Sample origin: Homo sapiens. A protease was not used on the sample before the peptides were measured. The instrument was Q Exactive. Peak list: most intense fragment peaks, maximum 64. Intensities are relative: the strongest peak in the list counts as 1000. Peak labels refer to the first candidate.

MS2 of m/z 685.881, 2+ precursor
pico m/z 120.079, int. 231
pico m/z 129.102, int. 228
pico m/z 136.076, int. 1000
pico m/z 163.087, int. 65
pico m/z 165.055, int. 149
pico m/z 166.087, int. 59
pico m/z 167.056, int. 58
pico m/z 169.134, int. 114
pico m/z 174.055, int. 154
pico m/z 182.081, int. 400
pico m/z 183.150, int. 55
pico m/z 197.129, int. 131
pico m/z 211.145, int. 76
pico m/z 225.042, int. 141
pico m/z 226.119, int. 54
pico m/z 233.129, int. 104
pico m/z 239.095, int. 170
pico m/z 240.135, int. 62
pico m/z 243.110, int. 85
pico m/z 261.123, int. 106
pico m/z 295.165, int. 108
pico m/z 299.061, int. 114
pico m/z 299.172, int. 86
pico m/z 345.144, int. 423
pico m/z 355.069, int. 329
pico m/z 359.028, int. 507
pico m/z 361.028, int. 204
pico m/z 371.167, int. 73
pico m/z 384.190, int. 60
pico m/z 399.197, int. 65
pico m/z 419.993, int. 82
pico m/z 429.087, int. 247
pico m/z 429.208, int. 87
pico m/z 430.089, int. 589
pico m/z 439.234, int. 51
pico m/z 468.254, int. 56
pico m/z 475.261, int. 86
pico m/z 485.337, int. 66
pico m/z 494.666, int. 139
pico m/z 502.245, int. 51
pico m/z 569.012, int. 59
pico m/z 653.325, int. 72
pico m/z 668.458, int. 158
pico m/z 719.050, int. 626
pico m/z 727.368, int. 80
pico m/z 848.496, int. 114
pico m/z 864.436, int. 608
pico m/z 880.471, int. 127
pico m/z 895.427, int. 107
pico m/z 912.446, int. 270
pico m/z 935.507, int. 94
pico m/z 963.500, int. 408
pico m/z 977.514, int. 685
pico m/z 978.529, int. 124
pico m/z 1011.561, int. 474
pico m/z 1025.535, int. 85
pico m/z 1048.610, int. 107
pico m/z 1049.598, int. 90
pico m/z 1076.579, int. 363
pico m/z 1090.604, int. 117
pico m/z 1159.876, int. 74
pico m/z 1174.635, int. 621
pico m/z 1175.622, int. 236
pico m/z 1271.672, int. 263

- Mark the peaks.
  182.081 = y_1 +Y; 295.165 = y_2 +L; 848.496 = y_7; 1011.561 = y_8 +Y; 1174.635 = y_9 +Y; 1271.672 = y_10 +P; 197.129 = b_2 +VP; 963.500 = b_8; 1076.579 = b_9 +I; 169.134 = a_2; 935.507 = a_8; 136.076 = Y immonium

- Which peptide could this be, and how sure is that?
  VPYYNRGLILY - 99%

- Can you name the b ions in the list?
  b2, b8 and b9.

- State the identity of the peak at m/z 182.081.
  At m/z 182.081: y_1, corresponding to the last residue (Y), charge 1+.

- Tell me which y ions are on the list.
  y1, y2, y7, y8, y9 and y10.